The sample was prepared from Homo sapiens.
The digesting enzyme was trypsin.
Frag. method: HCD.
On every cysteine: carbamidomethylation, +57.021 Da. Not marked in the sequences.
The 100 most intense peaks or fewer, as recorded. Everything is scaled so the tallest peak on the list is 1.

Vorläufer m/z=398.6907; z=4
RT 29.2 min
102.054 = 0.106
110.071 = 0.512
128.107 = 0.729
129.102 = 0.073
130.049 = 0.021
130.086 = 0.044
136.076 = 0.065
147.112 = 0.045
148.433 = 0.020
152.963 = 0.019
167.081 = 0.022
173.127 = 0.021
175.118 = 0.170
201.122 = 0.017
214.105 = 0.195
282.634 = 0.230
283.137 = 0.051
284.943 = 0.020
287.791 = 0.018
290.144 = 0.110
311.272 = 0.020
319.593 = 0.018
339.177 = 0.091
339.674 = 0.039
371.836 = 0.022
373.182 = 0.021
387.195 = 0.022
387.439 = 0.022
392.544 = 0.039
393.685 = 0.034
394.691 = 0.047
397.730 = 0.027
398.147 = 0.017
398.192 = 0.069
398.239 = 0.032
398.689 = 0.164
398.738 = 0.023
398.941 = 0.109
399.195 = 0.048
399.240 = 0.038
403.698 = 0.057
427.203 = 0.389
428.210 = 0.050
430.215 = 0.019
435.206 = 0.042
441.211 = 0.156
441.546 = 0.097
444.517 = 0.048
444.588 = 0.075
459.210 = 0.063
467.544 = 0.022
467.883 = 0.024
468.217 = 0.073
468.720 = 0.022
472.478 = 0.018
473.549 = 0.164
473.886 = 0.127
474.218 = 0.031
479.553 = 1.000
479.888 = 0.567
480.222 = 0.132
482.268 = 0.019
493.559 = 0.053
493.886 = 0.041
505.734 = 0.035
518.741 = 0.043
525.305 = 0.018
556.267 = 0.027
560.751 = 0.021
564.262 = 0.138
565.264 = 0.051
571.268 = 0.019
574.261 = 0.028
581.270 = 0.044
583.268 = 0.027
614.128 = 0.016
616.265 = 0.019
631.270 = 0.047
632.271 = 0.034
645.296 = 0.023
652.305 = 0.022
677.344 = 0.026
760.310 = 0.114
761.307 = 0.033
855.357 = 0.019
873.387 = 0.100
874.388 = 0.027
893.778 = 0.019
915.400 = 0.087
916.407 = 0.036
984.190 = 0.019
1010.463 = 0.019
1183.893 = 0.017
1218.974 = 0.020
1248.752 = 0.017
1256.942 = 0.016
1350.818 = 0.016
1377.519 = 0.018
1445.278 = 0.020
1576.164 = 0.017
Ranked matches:
#1 [+42.0106]-LDRETEELHHDR, near certain, 99%
Formula: C65H102N22O25 | Matched intensity: 71% | Bond coverage: 10 of 11 | Species: Homo sapiens | Observed mass: 1590.734 Da
Marked peaks: 102.054 (Imm-E), 110.071 (Imm-H), 128.107 (a1+), 175.118 (y1+), 214.105 (y3++), 282.634 (y4++), 283.137 (y4++ isotope), 290.144 (y2+), 339.177 (y5++), 387.195 (int. RET), 393.685 (b6++), 394.691 (y6-H2O++), 398.689 (precursor++++), 398.941 (precursor++++ isotope), 399.195 (precursor++++ 2nd isotope), 403.698 (y6++), 427.203 (y3+), 428.210 (y3+ isotope), 441.211 (y10+++), 441.546 (y10+++ isotope), 459.210 (y7-H2O++), 468.217 (y7++), 468.720 (y7++ isotope), 479.553 (y11+++), 479.888 (y11+++ isotope), 480.222 (y11+++ 2nd isotope), 518.741 (y8++), 556.267 (b4+), 564.262 (y4+), 565.264 (y4+ isotope), 652.305 (y10-H2O++), 677.344 (y5+), 915.400 (b7+), 916.407 (b7+ isotope)